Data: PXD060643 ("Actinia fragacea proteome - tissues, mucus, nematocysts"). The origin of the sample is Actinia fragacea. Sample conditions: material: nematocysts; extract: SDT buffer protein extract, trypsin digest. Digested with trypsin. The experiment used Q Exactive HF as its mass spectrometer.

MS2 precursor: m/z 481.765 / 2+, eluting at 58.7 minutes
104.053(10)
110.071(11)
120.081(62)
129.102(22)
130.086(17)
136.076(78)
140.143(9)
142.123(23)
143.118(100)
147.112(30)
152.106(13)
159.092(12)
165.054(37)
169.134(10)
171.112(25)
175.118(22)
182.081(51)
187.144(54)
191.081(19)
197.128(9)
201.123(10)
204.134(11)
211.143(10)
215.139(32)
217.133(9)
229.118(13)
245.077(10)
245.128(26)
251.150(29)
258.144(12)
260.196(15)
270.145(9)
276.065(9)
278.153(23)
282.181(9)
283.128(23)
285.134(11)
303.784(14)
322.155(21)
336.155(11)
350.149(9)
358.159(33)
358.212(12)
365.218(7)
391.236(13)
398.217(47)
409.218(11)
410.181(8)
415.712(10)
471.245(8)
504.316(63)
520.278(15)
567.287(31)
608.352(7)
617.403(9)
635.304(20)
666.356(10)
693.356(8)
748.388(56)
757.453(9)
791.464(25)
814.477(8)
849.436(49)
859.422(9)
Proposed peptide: LTLDELMK
Probability: 0.99
Other contenders: none
PTMs: none | Observed mass: 961.515 Da
Matched peaks:
748.388  y6
187.144  a2
849.436  y7
358.159  int(LDE)
215.139  b2
147.112  y1
278.153  y2
129.102  y1-18
635.304  y5
130.086  y1-17
520.278  y4
391.236  y3
104.053  imm(M)
197.128  b2-18
471.245  int(LDEL)